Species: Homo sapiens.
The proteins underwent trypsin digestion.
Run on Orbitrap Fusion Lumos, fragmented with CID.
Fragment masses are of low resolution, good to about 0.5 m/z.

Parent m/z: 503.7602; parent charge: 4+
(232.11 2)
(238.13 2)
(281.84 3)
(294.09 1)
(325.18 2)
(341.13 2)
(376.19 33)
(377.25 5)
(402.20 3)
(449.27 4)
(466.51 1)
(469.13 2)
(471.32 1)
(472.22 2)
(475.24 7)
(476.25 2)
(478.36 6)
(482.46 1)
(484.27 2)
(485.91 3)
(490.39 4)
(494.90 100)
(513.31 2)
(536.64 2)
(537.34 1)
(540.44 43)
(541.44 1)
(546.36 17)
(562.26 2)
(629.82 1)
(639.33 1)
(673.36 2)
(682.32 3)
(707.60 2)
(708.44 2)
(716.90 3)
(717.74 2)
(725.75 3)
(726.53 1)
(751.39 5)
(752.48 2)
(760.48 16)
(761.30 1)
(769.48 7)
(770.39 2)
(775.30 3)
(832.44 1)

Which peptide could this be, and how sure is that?
NDK[TMT6plex]SEEEQSSSSVK[TMT6plex] (confidence 99%)

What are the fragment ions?
376.19 → y1
475.24 → y2
238.13 → y2^2+
562.26 → y3
281.84 → y3^2+
325.18 → y4^2+
540.44 → y8^2+
402.20 → b5^2+
682.32 → b10^2+
725.75 → b11^2+
769.48 → b12^2+
760.48 → b12-18^2+
377.25 → y1 13C
476.25 → y2 13C

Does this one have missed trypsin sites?
Missed sites: 1, after K3.

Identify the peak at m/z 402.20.
m/z 402.20, ion b5^2+, the first 5 residues (NDKSE), charge 2+.

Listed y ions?
y1, y2, y3, y4 and y8.